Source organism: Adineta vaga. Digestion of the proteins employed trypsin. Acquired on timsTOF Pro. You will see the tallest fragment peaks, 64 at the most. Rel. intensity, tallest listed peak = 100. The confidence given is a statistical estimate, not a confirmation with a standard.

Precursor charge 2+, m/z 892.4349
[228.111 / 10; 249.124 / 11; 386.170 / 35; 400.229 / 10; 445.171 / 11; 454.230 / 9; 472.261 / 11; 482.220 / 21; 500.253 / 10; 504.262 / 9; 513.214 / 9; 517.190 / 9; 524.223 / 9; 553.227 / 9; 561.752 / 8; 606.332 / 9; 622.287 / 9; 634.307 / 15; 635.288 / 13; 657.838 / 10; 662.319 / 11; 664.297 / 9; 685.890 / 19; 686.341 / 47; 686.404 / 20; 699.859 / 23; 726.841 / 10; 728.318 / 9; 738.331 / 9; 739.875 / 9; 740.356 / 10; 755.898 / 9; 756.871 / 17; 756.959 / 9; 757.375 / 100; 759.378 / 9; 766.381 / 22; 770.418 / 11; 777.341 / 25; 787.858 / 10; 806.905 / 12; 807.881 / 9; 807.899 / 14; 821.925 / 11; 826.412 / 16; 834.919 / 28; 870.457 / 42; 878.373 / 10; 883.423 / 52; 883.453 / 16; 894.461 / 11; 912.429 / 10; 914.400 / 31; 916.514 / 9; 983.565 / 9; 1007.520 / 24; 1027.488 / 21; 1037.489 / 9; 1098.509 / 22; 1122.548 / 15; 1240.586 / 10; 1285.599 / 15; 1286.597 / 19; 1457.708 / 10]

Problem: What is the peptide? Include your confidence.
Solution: {"DGVNLYDHLAHC(+57.02)ITR": "99%"}

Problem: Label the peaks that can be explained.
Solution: b4 at 386.170, b5-NH3 at 482.220, y8++ at 504.262, y10-H2O++ at 634.307, b6 at 662.319, y5 at 686.341, y11++ at 699.859, y6-NH3 at 740.356, y12++ at 756.871, y6 at 757.375, b7 at 777.341, y14-NH3++ at 826.412, y14++ at 834.919, y7 at 870.457, prec-H2O++ at 883.423, b8 at 914.400, y8 at 1007.520, b9 at 1027.488, b10 at 1098.509, y9 at 1122.548, y10 at 1285.599, y10 isotope at 1286.597